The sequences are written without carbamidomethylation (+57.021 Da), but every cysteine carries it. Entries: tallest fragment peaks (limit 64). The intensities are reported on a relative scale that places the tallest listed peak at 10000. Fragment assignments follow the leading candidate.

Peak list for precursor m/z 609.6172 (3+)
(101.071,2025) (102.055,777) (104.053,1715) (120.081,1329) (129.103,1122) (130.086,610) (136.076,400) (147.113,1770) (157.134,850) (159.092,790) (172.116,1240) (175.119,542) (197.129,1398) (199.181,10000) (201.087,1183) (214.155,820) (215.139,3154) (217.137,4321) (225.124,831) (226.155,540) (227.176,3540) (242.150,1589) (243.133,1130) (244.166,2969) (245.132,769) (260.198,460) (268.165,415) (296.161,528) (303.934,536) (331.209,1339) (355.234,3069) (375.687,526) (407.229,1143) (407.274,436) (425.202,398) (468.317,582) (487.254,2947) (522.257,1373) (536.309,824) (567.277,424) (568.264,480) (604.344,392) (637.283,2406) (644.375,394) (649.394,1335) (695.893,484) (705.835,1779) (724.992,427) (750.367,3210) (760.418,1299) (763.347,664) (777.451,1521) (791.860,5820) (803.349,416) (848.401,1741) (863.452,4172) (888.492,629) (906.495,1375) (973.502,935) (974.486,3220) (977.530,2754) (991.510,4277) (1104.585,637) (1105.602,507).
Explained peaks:
y1 +R 175.119
y3 +GV 331.209
y12(2+) 705.835
y13(2+) +N[Deamidated] 763.347
y14(2+) +G 791.860
y15(2+) +L 848.401
b2 +ML 245.132
a2 217.137
imm(E) 102.055
imm(M) 104.053
imm(F) 120.081
Interpretation: MLGN[Deamidated]GRLEAMCFDGVR
Confidence in the match: fairly confident, 85%
Other possibilities: none of these [doubtful, 15%]
Mods: deamidation on N4
Explained intensity: 21%
Bonds covered: 6 of 15
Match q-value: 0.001
Protein: Eukaryotic translation initiation factor 1A (Eif1a, Q60872)
Protein positions: 41-56
Protein's organism: Mus musculus
Order not shown by the fragments: G5-D13, G14-V15

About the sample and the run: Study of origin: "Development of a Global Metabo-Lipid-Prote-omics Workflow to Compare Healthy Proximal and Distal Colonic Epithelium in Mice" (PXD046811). The sample under study is from Mus musculus. Proximal and distal colonic epithelium of healthy wild-type mice were compared using a combined metabolomics, lipidomics and proteomics workflow. Each colon region was sampled from four mice in three biopsies each. The proteomics data are label-free. MTBE/MeOH/NH4Cl extraction; protein pellet lysed in urea, reduced, alkylated, trypsin digested, C18 desalted; nanoLC Q Exactive HF-X, DDA, positive mode. Sample conditions: genotype: wild type; health: healthy. Proteins were proteolysed with trypsin. Acquisition: HCD on Q Exactive HF-X.